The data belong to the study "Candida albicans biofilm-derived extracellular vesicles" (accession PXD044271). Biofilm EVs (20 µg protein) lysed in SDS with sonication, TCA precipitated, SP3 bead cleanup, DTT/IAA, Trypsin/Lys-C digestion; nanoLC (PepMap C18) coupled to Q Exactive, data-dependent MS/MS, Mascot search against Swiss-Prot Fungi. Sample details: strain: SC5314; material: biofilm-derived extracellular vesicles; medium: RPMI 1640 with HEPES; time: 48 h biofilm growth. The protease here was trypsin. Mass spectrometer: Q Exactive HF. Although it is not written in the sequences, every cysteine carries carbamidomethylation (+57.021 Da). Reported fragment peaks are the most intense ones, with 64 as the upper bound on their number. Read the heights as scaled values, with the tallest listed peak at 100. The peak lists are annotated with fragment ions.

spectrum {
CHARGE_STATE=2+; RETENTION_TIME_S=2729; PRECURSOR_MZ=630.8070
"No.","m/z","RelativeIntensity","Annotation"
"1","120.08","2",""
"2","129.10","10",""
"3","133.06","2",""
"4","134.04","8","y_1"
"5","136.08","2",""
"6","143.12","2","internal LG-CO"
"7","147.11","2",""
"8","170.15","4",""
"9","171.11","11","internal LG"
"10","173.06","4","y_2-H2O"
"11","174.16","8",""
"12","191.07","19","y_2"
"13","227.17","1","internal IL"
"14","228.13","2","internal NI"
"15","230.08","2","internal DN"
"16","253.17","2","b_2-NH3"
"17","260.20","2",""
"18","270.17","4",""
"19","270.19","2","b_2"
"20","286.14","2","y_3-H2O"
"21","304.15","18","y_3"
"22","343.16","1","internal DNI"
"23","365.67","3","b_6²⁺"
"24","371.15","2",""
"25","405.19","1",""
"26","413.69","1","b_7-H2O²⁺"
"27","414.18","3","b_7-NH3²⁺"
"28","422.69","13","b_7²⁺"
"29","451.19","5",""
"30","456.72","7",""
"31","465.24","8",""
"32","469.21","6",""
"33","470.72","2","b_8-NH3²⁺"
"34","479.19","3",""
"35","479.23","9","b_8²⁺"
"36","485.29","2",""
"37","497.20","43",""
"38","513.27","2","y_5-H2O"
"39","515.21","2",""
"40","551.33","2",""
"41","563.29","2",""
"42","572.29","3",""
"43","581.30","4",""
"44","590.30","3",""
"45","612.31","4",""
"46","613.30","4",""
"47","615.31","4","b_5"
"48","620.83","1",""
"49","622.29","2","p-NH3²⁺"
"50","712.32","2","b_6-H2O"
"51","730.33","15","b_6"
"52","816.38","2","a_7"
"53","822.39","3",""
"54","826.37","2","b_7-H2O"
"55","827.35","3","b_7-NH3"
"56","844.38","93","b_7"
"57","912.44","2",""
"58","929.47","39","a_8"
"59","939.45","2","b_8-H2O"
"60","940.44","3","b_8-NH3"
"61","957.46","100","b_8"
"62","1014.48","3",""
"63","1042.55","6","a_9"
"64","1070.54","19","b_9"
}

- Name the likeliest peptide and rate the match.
  IRESEDNILGD (99%)

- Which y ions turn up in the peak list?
  y1, y2 and y3.

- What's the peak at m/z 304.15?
  The peak at m/z 304.15 belongs to y_3, i.e. the last 3 residues (LGD), charge 1+.

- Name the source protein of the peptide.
  Secreted aspartic protease 5 (SAP5, P43094), residues 374 to 384.

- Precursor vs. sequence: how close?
  Calculated m/z: 630.8070; error: +0.1 ppm.